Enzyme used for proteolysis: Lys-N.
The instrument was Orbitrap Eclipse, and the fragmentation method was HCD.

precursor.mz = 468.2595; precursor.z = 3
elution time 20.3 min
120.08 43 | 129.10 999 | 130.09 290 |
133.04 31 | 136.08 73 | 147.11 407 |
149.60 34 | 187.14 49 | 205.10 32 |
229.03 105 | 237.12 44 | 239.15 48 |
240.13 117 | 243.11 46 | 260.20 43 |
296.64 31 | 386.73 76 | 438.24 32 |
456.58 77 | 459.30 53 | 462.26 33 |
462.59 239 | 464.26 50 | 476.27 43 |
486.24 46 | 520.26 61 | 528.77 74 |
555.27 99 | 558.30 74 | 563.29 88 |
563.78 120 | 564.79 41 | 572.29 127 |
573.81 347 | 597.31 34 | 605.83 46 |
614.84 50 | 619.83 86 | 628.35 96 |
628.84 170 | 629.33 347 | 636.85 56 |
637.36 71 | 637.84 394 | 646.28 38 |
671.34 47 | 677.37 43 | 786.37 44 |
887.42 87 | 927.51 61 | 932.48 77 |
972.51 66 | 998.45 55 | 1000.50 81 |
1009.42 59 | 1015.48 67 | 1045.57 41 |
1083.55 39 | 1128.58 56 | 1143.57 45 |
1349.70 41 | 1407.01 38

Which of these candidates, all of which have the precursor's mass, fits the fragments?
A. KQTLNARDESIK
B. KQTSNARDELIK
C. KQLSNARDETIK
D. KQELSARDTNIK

A, peptide KQTLNARDESIK.

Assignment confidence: high, 99%
Identified fragments: {"147.11": "y1", "260.20": "y2", "476.27": "y4", "932.48": "y8", "1045.57": "y9", "573.81": "y10^2", "637.84": "y11^2", "927.51": "b8", "464.26": "b8^2", "528.77": "b9^2", "1143.57": "b10", "572.29": "b10^2", "628.84": "b11^2", "129.10": "y1-H2O", "130.09": "y1-NH3", "564.79": "y10-H2O^2", "629.33": "y11-NH3^2", "239.15": "b2-H2O", "240.13": "b2-NH3", "120.08": "b2-H2O^2", "520.26": "b9-NH3^2", "563.29": "b10-H2O^2", "563.78": "b10-NH3^2", "619.83": "b11-H2O^2", "462.26": "parent-H2O^3", "462.59": "parent-NH3^3"}